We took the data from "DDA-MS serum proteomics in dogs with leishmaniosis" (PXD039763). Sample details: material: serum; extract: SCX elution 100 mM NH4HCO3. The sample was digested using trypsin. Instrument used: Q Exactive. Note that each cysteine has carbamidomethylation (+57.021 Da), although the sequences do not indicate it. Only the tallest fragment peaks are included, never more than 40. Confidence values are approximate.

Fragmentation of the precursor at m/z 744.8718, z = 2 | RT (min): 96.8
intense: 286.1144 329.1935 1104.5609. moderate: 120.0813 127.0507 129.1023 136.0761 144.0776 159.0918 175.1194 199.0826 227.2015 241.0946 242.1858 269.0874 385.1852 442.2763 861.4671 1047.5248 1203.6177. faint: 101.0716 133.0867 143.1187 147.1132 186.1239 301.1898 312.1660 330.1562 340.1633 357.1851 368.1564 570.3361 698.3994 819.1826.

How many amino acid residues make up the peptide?
It contains 13 residues.

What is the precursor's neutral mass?
Result 1487.729 Da; calc: (m/z − 1.00728) × 2.

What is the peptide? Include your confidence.
GNNVGWYQQLPGR
Posterior probability: 0.99

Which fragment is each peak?
1104.56 = y9 | 286.11 = b3 | 329.19 = y3 | 861.47 = y7 | 269.09 = b3-NH3 | 144.08 = a2 | 175.12 = y1 | 1203.62 = y10 | 442.28 = y4 | 1047.52 = y8 | 159.09 = imm(W) | 136.08 = imm(Y) | 385.19 = b4 | 698.40 = y6 | 101.07 = imm(Q) | 368.16 = b4-NH3 | 570.34 = y5 | 312.17 = y3-NH3

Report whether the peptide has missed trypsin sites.
No site was missed.

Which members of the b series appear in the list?
b3 and b4.

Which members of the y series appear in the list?
y1, y3, y4, y5, y6, y7, y8, y9 and y10.

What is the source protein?
Ig-like domain-containing protein (A0A8P0TBZ8), residues 50 to 62.